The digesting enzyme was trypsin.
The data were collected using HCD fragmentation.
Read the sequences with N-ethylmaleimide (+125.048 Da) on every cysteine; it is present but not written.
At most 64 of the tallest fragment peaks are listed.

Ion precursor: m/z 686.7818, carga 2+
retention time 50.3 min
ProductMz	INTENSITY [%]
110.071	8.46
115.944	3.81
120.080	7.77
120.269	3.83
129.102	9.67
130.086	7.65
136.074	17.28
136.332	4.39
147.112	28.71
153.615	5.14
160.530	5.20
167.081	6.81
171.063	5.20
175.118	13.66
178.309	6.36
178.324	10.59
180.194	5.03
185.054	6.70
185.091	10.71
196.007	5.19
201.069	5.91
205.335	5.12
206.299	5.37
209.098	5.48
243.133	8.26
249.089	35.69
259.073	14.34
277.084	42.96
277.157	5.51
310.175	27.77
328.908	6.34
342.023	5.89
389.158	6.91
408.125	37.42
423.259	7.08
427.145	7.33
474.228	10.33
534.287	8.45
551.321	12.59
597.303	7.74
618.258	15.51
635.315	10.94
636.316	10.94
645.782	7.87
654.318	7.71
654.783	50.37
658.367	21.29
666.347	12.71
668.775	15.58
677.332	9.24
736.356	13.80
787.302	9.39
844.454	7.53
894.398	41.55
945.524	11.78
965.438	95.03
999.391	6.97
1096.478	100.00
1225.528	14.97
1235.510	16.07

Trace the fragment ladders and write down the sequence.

The precursor sits at m/z 686.7818 with charge 2+, so the neutral mass is 1371.549 Da.

y ladder as read from the C-terminus, with water plus a proton (19.018) as the base:
y1 147.112: +128.094 = K
y2 310.175: +163.063 = Y
y3 423.259: +113.084 = L/I
y4 551.321: +128.062 = Q
y5 666.347: +115.026 = D
y6 894.398: +228.051 = C(+125.05)
y7 965.438: +71.040 = A
y8 1096.478: +131.040 = M
y9 1225.528: +129.050 = E
What remains between the final y ion and the whole peptide (MH+)? 147.03 = M(+15.99)

b-ion ladder, read starting at the N-terminus, from a single proton (1.007):
b2 277.084: +276.077 = a gap that could be E + M(+15.99)
b3 408.125: +131.041 = M

Matched peptide: M[Oxidation]EMACDQLYK. Calculated mass: 1371.551 Da. Note that the steps do not separate L from I.

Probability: 0.99
Fragment ions:
- y1 +K, 147.112
- y2 +Y, 310.175
- y3 +L, 423.259
- y4 +Q, 551.321
- y5 +D, 666.347
- y6 +C, 894.398
- y7 +A, 965.438
- y8 +M, 1096.478
- y9 +E, 1225.528
- b2 +M[Oxidation]E, 277.084
- b3 +M, 408.125
- y1-H2O, 129.102
- y1-NH3, 130.086
- y4-NH3, 534.287
- b2-H2O, 259.073
- b8-CH4SO, 999.391
- a2, 249.089
- precursor-CH4SO^2, 654.783
- imm Y, 136.074